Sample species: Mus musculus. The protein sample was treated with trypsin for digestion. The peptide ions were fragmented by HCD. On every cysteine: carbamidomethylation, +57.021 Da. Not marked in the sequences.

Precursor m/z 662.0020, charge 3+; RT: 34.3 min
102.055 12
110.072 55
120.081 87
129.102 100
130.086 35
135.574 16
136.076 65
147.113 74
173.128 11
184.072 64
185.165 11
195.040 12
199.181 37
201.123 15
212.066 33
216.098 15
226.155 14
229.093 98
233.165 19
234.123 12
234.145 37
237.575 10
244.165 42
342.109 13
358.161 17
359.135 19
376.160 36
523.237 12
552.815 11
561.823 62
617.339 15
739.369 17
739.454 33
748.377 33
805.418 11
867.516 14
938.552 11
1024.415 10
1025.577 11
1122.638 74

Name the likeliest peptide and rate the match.
NNFLEDEPSAQHRLVSK
Match confidence: 99%

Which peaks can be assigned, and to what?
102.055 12 Imm-E
110.072 55 Imm-H
120.081 87 Imm-F
129.102 100 y1-H2O
130.086 35 y1-NH3
135.574 16 unknown
136.076 65 unknown
147.113 74 y1
173.128 11 unknown
184.072 64 unknown
185.165 11 unknown
195.040 12 unknown
199.181 37 unknown
201.123 15 unknown
212.066 33 b2-NH3
216.098 15 unknown
226.155 14 unknown
229.093 98 b2
233.165 19 unknown
234.123 12 unknown
234.145 37 y2
237.575 10 unknown
244.165 42 unknown
342.109 13 unknown
358.161 17 internal-LED
359.135 19 b3-NH3
376.160 36 b3
523.237 12 unknown
552.815 11 y10-H2O^2+
561.823 62 y10^2+
617.339 15 y11-H2O^2+
739.369 17 y13-H2O^2+
739.454 33 y6
748.377 33 y13^2+
805.418 11 unknown
867.516 14 y7
938.552 11 y8
1024.415 10 unknown
1025.577 11 y9
1122.638 74 y10

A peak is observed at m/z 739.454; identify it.
Ion y6 is the peak at m/z 739.454: the last 6 residues (HRLVSK), charge 1+.

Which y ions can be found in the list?
y1, y2, y6, y7, y8, y9, y10 and y13.

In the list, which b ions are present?
b2 and b3.

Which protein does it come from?
Kallikrein-1 (Klk1, P15947), residues 78 to 94.